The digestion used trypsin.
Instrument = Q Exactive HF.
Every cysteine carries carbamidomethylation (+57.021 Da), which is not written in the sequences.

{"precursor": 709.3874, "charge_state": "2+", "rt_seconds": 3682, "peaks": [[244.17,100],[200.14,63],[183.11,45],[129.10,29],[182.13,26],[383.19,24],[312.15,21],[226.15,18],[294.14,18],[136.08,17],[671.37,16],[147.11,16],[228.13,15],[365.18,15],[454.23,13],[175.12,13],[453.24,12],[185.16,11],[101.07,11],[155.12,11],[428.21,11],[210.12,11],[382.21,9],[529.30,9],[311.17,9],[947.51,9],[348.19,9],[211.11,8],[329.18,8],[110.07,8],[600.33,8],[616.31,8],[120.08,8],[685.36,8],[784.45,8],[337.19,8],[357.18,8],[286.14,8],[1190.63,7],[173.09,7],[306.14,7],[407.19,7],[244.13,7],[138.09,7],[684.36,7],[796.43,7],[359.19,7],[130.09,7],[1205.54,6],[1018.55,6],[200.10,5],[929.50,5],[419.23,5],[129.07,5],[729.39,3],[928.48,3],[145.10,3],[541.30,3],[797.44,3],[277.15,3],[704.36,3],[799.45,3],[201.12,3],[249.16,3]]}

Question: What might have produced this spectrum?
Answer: QVTAAYIAAGLDPK
ID confidence: very high

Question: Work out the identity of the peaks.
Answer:
147.11 y1+
244.17 y2+
359.19 y3+
529.30 y5+
600.33 y6+
671.37 y7+
784.45 y8+
947.51 y9+
1018.55 y10+
1190.63 y12+
228.13 b2+
329.18 b3+
129.10 y1-H2O+
130.09 y1-NH3+
226.15 y2-H2O+
929.50 y9-H2O+
210.12 b2-H2O+
211.11 b2-NH3+
311.17 b3-H2O+
312.15 b3-NH3+
382.21 b4-H2O+
383.19 b4-NH3+
453.24 b5-H2O+
454.23 b5-NH3+
616.31 b6-H2O+
729.39 b7-H2O+
928.48 b10-H2O+
101.07 a1+
200.14 a2+
129.07 int AG
145.10 int TA-CO
173.09 int TA
183.11 int VT-H2O
200.10 int AAG
201.12 int VT
249.16 int YI-CO
277.15 int YI
286.14 int GLD
306.14 int AAY
348.19 int AYI
357.18 int AGLD
407.19 int TAAY
419.23 int AAYI
136.08 imm. Y

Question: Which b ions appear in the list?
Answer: b2 and b3.

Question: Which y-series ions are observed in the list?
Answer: y1, y2, y3, y5, y6, y7, y8, y9, y10 and y12.

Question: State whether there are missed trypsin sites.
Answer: Zero missed sites.

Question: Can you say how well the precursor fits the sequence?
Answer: m/z (calc) = 709.3879; error = -0.7 ppm.